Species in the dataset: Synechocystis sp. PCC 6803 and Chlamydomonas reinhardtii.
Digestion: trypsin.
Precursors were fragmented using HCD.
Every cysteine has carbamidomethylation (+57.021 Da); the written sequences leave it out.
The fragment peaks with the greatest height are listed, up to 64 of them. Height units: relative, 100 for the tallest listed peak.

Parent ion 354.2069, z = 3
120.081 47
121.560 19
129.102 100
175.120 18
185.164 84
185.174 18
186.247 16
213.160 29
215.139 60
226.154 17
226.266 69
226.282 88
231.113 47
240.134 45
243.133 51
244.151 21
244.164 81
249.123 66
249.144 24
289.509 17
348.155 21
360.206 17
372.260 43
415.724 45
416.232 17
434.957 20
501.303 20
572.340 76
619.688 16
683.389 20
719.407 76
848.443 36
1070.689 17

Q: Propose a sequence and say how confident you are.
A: VIEFAEKPK, confident, 99%

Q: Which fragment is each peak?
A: 244.164 y2; 372.260 y3; 501.303 y4; 572.340 y5; 719.407 y6; 360.206 y6(2+); 848.443 y7; 213.160 b2; 129.102 y1-H2O; 226.154 y2-H2O; 415.724 y7-H2O(2+); 185.164 a2; 215.139 internal-IE-CO; 243.133 internal-IE; 348.155 internal-EFA; 120.081 imm. F

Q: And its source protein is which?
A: Glucose-1-phosphate adenylyltransferase (STA6, Q9LLL6, Chlamydomonas reinhardtii), residues 256 to 264.

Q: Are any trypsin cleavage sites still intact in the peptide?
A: Missed cleavages: none.

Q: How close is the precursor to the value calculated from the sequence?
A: The calculated value is m/z 354.2061, and the resulting error is +2.3 ppm.

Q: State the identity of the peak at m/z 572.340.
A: m/z 572.340 is due to y5, that is, the last 5 residues (AEKPK), charge 1+.